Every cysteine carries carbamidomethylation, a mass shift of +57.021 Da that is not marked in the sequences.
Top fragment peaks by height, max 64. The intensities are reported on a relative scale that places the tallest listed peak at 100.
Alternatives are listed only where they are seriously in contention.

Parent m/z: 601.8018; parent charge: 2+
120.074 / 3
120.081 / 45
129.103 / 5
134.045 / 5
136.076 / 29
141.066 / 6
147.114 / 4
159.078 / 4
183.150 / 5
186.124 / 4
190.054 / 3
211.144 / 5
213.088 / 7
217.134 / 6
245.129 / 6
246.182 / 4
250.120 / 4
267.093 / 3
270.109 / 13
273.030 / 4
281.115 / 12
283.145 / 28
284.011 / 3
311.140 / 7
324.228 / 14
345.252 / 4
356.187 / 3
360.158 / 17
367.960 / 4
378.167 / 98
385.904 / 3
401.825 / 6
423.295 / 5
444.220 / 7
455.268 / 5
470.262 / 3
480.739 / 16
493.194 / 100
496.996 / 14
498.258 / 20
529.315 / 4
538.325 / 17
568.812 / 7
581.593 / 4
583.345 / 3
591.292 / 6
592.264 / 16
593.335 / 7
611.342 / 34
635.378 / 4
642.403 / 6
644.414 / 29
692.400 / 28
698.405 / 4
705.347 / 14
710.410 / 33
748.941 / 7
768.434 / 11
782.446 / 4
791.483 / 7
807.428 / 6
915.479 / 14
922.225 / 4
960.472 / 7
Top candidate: GTEPIIVDPFD, firm, 99%
Intensity explained: 68%; Protein match: E3 ubiquitin-protein ligase CBL-B (CBLB, Q13191); Position in protein: 417-427; Measured neutral mass: 1201.589 Da; Residues the ladder does not order: G1-T2, P4-I5
Annotation: 493.194 -> y4, 378.167 -> y3, 120.081 -> Imm-F, 611.342 -> b6, 710.410 -> b7, 692.400 -> b7-H2O, 498.258 -> b5, 538.325 -> internal PIIVD, 360.158 -> y3-H2O, 592.264 -> y5, 324.228 -> internal PII, 705.347 -> y6, 915.479 -> y8, 270.109 -> b3-H2O, 281.115 -> y2, 213.088 -> internal DP, 593.335 -> b6-H2O, 141.066 -> b2-H2O, 245.129 -> internal PF, 807.428 -> b8-H2O, 217.134 -> internal PF-CO, 183.150 -> internal PI-CO, 211.144 -> internal PI, 134.045 -> y1, 423.295 -> internal PIIV, 635.378 -> internal PIIVDP, 159.078 -> b2, 583.345 -> a6, 470.262 -> a5

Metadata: Material from Homo sapiens was analysed. These are HCD spectra.